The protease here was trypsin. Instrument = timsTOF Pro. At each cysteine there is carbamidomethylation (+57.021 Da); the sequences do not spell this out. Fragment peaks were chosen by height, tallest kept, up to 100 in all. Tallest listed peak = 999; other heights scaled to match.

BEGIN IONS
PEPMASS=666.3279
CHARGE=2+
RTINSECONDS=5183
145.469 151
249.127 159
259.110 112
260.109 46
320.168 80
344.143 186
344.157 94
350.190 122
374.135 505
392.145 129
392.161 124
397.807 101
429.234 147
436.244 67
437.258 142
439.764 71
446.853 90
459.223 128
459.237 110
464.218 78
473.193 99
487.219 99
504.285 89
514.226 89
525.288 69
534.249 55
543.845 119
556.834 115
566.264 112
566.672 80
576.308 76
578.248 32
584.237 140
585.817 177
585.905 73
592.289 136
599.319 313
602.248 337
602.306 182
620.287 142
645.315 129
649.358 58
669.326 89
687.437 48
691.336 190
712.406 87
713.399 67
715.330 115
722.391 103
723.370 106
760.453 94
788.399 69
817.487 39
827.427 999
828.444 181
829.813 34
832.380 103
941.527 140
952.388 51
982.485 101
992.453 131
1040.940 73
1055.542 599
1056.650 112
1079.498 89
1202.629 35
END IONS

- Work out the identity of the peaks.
  599.319  y5
712.406  y6 +I
827.427  y7 +D
1055.542  y9 +DL
392.145  b3 +EFD
259.110  b2-H2O
374.135  b3-H2O
487.219  b4-H2O
602.248  b5-H2O
715.330  b6-H2O
249.127  a2
344.143  int DLD

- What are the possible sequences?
  EFDLDIYAAFK
Est. probability: 0.99
Alternatives: none in contention

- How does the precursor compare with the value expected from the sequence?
  Referenced to the computed m/z of 666.3295, the error is -2.5 ppm.

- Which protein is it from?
  Uncharacterized LOC115179321 (LOC115179321, A0A674BDS6, Salmo trutta), residues 270 to 280.

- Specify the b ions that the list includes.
  b3.

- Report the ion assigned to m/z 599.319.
  m/z 599.319 is labelled y5, which refers to the last 5 residues (YAAFK), charge 1+.